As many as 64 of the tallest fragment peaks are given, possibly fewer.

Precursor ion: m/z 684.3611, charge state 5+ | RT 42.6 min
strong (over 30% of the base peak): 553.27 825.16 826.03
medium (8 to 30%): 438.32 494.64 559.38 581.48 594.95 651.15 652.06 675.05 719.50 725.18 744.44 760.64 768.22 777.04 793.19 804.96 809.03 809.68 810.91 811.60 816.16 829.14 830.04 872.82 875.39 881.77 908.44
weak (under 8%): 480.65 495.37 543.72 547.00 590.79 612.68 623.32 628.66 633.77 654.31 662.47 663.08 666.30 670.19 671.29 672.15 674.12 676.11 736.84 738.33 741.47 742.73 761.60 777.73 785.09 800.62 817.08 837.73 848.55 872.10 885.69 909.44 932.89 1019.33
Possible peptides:
* ALEHHSEAIEALFAHIPGLKVVM(ox)PSTPYDTK	probable, 95%
Modifications: oxidation on M23
Molecular formula: C155H241N39O46S
Calculated mass: 3416.7439 Da
Matched intensity: 43%
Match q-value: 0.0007
Protein match: Pyruvate dehydrogenase (pdhB, Q4AAL7)
Position in protein: 130-160
Organism: Mesomycoplasma hyopneumoniae
Neutral mass: 3416.769 Da
Order not shown by the fragments: A1-A8, L12-F13, P17-M23, S25-T26, P27-K31
Marked peaks: b8 2+ at 438.32, b15 3+ at 553.27, b10 2+ at 559.38, b11 2+ at 594.95, y5 at 623.32, b13 2+ at 725.18, b14 2+ at 760.64, y22 3+ at 810.91, y7 at 811.60, y15 2+ at 825.16, b15 2+ at 829.14, b8 at 875.39, y16 2+ at 881.77, y8 at 908.44, y8 isotope at 909.44

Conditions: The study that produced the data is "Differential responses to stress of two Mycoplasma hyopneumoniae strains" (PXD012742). Species in the dataset: Mesomycoplasma hyopneumoniae J and Mesomycoplasma hyopneumoniae 7448. Recorded for this sample: strain: 7448; treatment: control (no stress). The enzyme used for digestion was trypsin. Note that the data were acquired on LTQ Orbitrap Elite with CID fragmentation. Fragment masses are of low resolution, good to about 0.5 m/z.